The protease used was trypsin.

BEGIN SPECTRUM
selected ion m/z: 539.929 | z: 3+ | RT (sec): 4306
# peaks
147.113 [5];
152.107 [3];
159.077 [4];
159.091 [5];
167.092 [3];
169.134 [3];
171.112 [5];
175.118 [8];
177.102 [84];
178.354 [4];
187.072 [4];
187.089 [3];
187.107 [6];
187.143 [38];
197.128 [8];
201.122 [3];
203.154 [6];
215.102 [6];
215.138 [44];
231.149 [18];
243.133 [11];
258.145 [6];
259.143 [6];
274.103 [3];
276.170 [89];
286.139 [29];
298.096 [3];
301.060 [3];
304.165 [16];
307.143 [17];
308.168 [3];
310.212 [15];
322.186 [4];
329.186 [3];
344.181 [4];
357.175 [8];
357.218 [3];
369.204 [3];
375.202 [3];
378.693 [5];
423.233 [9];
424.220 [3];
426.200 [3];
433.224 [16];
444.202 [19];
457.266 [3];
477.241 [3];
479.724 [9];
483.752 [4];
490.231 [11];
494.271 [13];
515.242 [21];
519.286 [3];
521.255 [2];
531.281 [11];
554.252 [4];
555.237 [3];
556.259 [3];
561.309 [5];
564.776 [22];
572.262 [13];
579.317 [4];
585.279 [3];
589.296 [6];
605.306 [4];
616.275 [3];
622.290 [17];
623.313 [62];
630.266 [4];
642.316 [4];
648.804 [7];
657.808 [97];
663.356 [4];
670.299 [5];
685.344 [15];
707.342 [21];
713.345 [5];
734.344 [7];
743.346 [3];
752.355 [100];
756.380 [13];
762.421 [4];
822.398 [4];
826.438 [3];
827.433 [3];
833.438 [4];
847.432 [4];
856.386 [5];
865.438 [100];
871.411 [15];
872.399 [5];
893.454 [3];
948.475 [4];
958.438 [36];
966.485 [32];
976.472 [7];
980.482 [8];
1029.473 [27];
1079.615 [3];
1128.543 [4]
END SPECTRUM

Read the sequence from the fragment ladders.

The precursor, m/z 539.929 with charge state 3+, has neutral mass 1616.765 Da.

y ions: C-terminus first, starting mass water plus a proton (19.018):
y1 147.113: +128.095 = K
y2 307.143: +160.030 = C(+57.02)
y3 444.202: +137.059 = H
y4 572.262: +128.060 = Q
y5 685.344: +113.082 = L/I
y6 756.380: +71.036 = A
y7 871.411: +115.031 = D
y8 958.438: +87.027 = S
y9 1029.473: +71.035 = A
y10 1128.543: +99.070 = V
MH+ minus the last y ion: 489.23 = an unread stretch

Starting from a proton (1.007), the b series reads from the N-terminus:
b2 304.165: +303.158 = possibly F + R (order not shown)
b3 375.202: +71.037 = A
b4 490.231: +115.029 = D
b5 589.296: +99.065 = V

Combined: <303.158>ADVASDALQHC[Carbamidomethyl]K. These steps give only the mass of each gap. Mass does not tell L from I, so L stands for either.

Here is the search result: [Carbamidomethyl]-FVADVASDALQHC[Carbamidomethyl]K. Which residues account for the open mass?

[Carbamidomethyl]-FV weighs 303.158, for the gap of 303.158.
The peptide's calculated mass is 1616.762 Da.

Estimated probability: 0.85
What each peak is: y1 147.113; y2 307.143; y3 444.202; y4 572.262; y5 685.344; y6 756.380; y6++ 378.693; y7 871.411; y8 958.438; y8++ 479.724; y9 1029.473; y9++ 515.242; y10 1128.543; y10++ 564.776; y11++ 622.290; y12++ 657.808; y13++ 707.342; b2 304.165; b3 375.202; b4 490.231; b5 589.296; y4-H2O 554.252; y4-NH3 555.237; y10-NH3++ 556.259; y12-H2O++ 648.804; a1 177.102; a2 276.170; internal AS 159.077; internal VA 171.112; internal AD 187.072; internal DV-CO 187.107; internal DV 215.102; internal VAS 258.145; internal ASD 274.103; internal VAD 286.139; internal HC[Carbamidomethyl] 298.096; internal ADVA 357.175